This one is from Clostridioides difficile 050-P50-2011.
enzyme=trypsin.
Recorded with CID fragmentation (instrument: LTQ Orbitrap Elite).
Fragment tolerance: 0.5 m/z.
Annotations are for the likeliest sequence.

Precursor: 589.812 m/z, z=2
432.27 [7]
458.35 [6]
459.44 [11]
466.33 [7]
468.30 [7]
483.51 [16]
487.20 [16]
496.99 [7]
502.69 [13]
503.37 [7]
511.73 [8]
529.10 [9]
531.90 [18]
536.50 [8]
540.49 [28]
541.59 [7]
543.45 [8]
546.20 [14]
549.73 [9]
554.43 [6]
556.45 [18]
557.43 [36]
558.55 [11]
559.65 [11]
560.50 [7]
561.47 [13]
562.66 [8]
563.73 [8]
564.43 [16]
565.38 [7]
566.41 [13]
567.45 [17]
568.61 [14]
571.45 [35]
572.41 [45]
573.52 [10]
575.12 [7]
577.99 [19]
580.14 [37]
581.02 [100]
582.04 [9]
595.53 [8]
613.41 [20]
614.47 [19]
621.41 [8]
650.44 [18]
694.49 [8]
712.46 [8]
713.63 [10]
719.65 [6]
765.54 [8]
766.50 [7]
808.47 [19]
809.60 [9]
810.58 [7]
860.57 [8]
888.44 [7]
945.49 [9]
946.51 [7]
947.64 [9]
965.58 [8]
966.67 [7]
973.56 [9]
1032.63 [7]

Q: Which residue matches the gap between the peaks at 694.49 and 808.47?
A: It works out to 113.98, which fits asparagine (N) (residue mass 114.04).

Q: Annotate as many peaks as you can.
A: y4 (432.27), b5-NH3 (468.30), y9++ (511.73), y10++ (540.49), b6-H2O (566.41), parent-H2O++ (581.02), y6 (694.49), y7 (808.47), y7 iso1 (809.60), b10 (1032.63)

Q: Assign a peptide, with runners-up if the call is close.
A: VGTLNVYNNGK
Probability: 0.99
Alternatives: none close

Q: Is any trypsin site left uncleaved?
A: Zero missed sites.

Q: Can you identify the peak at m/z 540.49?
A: The peak at m/z 540.49 is the ion y10++, which here means the last 10 residues (GTLNVYNNGK), charge 2+.

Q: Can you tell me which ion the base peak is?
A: The identity of the m/z 581.02 peak is parent-H2O++: the whole peptide after loss of water.

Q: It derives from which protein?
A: serine-type D-Ala-D-Ala carboxypeptidase (KRQ00_000908, A0A9P3WQH4), residues 354 to 364; it is shared, with other genes numbering 3.